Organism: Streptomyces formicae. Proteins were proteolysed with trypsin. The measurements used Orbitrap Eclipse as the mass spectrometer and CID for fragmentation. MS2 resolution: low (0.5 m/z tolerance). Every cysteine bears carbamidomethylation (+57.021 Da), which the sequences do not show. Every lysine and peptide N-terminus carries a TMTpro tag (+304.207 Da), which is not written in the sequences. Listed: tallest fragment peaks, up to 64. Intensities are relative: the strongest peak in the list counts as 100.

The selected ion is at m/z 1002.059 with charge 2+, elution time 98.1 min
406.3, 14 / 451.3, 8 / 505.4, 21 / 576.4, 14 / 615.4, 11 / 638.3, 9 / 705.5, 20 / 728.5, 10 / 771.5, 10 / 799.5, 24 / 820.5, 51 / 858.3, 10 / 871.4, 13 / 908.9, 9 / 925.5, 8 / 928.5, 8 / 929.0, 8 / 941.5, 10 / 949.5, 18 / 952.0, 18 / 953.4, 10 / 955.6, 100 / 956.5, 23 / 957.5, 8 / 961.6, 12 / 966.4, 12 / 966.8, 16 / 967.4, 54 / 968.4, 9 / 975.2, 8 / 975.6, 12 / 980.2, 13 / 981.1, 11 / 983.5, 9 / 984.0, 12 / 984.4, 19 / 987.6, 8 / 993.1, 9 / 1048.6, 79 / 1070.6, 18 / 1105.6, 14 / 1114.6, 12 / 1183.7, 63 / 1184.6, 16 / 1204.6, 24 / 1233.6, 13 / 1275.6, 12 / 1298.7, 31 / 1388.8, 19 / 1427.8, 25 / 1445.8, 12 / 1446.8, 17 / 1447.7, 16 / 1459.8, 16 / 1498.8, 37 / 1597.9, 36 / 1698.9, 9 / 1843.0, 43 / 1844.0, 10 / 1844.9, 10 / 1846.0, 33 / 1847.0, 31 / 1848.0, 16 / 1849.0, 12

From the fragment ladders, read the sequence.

Precursor: m/z 1002.059; charge: 2+; neutral mass: 2002.103 Da.

y ions, from the C-terminus, starting at water plus a proton (19.018):
y? 615.4: +596.4 = a gap, not read here
y? 728.5: +113.1 = L/I
y? 799.5: +71.0 = A
y? 955.6: +156.1 = a gap (could be R, or G + V, in either order)
y? 1070.6: +115.0 = D
y? 1183.7: +113.1 = L/I
y? 1298.7: +115.0 = D
y? 1427.8: +129.1 = E
y? 1498.8: +71.0 = A
y? 1597.9: +99.1 = V
Gap from the last y ion to MH+: 405.2 = T with the terminal +304.21

b series, N-terminal end first, starting from the mass of a proton (1.007):
b1 406.3: +405.3 = T with the terminal +304.21
b2 505.4: +99.1 = V
b3 576.4: +71.0 = A
b4 705.5: +129.1 = E
b5 820.5: +115.0 = D
b7 1048.6: +228.1 = a gap (could be D + L/I, or E + V, or M + P, or N + N, in either order)
b8 1105.6: +57.0 = G
b9 1204.6: +99.0 = V
b10 1275.6: +71.0 = A
b11 1388.8: +113.2 = L/I
b12 1459.8: +71.0 = A
MH+ less water exceeds the last b ion by 525.3, corresponding to a gap, not read here

These steps get as far as TVAEDLDGVALA[525.3], leaving the gaps open. L = Leu or Ile.

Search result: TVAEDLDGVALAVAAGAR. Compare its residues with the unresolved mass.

525.3 Da is VAAGAR, whose residues add up to 525.302.
The peptide's calculated mass is 2002.102 Da.

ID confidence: 99%
Fragment matches:
406.3: b1
505.4: b2
576.4: b3
615.4: y7
705.5: b4
728.5: y8
799.5: y9
820.5: b5
955.6: y11
956.5: y11 iso1
993.1: precursor-H2O^2+
1048.6: b7
1070.6: y12
1105.6: b8
1183.7: y13
1184.6: y13 iso1
1204.6: b9
1275.6: b10
1298.7: y14
1388.8: b11
1427.8: y15
1459.8: b12
1498.8: y16
1597.9: y17